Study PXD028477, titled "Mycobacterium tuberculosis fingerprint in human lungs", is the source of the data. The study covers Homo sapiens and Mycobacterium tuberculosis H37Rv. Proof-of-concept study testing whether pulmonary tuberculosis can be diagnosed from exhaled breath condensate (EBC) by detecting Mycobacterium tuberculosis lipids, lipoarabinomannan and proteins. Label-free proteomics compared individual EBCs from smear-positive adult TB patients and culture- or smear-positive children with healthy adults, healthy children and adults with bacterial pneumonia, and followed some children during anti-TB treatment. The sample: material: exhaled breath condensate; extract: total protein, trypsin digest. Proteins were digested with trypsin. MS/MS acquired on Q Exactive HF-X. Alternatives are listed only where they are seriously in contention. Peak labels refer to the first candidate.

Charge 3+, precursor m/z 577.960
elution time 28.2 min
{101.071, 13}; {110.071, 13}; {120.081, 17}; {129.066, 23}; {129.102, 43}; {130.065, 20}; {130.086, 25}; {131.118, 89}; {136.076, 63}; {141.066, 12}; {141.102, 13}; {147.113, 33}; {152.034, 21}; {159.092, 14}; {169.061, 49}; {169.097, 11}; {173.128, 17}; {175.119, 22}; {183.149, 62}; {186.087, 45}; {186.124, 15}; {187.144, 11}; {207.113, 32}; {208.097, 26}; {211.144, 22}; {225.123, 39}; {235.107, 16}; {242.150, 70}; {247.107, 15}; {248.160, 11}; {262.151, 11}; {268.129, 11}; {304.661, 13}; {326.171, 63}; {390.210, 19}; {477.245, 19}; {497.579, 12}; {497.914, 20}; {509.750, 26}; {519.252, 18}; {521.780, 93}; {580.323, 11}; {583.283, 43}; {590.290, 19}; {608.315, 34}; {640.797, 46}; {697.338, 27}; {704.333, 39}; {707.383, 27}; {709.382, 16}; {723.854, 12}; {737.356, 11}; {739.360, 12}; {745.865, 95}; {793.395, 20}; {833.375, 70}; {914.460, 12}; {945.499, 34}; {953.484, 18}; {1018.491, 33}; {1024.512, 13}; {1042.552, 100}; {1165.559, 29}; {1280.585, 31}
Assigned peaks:
175.119,y1 +R
262.151,y2 +S
390.210,y3 +Q
519.252,y4 +E
590.290,y5 +A
704.333,y6 +N
833.375,y7 +E
1018.491,y8 +K[Carbamidomethyl]
509.750,y8 2+
1165.559,y9 +F
583.283,y9 2+
1280.585,y10 +D
640.797,y10 2+
697.338,y11 2+ +L
745.865,y12 2+ +P
497.579,y12 3+
242.150,b2 +LQ
737.356,y12-NH3 2+
225.123,b2-NH3
326.171,internal-PLD
101.071,immonium Q
120.081,immonium F
497.914,y12 3+ iso1
Interpretation: LQPLDFK[Carbamidomethyl]ENAEQSR - 90%
Mods: carbamidomethylation on K7
Bond coverage: 12 of 13
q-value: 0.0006
From protein: Antithrombin-III (SERPINC1, P01008)
Location: 202-215
Neutral mass: 1730.858 Da